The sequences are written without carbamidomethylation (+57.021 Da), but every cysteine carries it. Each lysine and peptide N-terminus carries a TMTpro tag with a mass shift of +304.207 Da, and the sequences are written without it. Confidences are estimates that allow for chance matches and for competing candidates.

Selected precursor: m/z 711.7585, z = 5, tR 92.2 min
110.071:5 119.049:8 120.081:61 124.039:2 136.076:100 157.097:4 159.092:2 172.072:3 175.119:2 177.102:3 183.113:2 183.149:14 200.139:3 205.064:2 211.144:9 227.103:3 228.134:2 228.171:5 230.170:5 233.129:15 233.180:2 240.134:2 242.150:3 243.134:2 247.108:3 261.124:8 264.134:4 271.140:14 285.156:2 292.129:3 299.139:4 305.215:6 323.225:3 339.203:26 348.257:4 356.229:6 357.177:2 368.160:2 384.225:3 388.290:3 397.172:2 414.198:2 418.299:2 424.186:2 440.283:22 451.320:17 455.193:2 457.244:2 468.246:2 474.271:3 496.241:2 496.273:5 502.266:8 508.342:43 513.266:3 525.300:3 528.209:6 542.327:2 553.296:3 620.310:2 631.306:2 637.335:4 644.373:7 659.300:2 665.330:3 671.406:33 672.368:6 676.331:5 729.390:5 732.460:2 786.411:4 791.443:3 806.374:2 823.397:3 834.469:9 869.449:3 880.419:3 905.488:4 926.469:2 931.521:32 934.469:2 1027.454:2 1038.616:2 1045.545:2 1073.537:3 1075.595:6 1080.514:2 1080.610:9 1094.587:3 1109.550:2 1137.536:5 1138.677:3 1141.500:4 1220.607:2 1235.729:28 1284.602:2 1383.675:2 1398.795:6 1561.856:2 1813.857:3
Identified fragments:
| m/z | ion |
|---|---|
| 451.320 | y1 |
| 508.342 | y2 |
| 671.406 | y3 |
| 834.469 | y4 |
| 931.521 | y5 |
| 1094.587 | y6 |
| 172.072 | internal GN |
| 183.149 | internal PL-CO |
| 200.139 | internal NI-CO |
| 205.064 | internal GM(+15.99) |
| 211.144 | internal PL |
| 228.134 | internal NI |
| 233.129 | internal YP-CO |
| 242.150 | internal LQ |
| 243.134 | internal IE |
| 261.124 | internal YP |
| 264.134 | internal QY-CO |
| 285.156 | internal GNI |
| 292.129 | internal QY |
| 339.203 | internal PLQ |
| 357.177 | internal NIE |
| 368.160 | internal YFG |
| 414.198 | internal GNIE |
| 424.186 | internal YYP |
| 455.193 | internal QYY |
| 502.266 | internal PLQY |
| 665.330 | internal PLQYY |
| 120.081 | immonium F |
| 136.076 | immonium Y |
| 305.215 | tag ion |
Proposed sequence: VGNIEYFGM(+15.99)GGFYGFPLQYYPYYGK
Est. probability: 90%
PTMs: oxidation on M9
Theoretical neutral mass: 3553.7554 Da
Mass error: +0.2 ppm
Explained intensity: 60%
Bond coverage: 6 of 24
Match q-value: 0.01
Stretches of unproven order: V1-Y19

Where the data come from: This sample is of Rattus norvegicus origin. Experimental condition: material: hippocampus; time: young adult (8 weeks old at start); tmt mix: ethanol gavage and water gavage rats; fraction: 20. For digestion, trypsin was used. Spectra were acquired on Q Exactive HF.